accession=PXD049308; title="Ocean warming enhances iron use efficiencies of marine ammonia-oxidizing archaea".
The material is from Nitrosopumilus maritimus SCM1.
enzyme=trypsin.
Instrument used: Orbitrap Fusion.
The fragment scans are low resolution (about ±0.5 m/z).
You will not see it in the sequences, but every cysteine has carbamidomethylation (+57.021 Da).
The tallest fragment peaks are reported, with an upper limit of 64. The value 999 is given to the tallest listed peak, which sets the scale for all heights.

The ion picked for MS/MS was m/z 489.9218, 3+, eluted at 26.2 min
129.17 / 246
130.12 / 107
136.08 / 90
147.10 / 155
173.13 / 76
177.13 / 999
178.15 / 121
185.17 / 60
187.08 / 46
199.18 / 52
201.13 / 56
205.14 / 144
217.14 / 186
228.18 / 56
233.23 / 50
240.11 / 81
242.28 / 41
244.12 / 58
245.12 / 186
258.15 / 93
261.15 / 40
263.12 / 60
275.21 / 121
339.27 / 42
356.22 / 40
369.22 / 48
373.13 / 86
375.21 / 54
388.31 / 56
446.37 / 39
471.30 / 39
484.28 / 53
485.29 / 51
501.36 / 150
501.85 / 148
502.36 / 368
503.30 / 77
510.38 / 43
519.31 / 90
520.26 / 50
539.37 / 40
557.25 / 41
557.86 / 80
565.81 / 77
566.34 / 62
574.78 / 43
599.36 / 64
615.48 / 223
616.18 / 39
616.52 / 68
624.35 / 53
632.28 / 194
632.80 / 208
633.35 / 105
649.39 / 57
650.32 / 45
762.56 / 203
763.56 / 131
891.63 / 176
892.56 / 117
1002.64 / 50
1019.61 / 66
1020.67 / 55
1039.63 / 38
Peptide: GFDEQEFINLKK [99%]
Chemical formula: C67H102N16O21
Calculated monoisotopic mass: 1466.7405 Da
Precursor mass error: +2.1 ppm
Matched intensity: 53%
Bond coverage: 10 of 11
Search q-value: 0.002
Protein: SMC domain protein (Nmar_1245, A9A1G2)
Protein positions: 465-476
Protein's organism: Nitrosopumilus maritimus
Neutral mass: 1466.744 Da
Explained peaks: 177.13 = a2 | 502.36 = y4 | 129.17 = y1-H2O | 615.48 = y5 | 632.80 = y10++ | 762.56 = y6 | 891.63 = y7 | 147.10 = y1 | 501.36 = y8-H2O++ | 205.14 = b2 | 275.21 = y2 | 892.56 = y7 M+1 | 258.15 = y2-NH3 | 503.30 = y4 M+1 | 1019.61 = y8 | 388.31 = y3 | 1002.64 = y8-NH3 | 187.08 = b2-H2O | 510.38 = y8++ | 574.78 = y9++ | 446.37 = y7++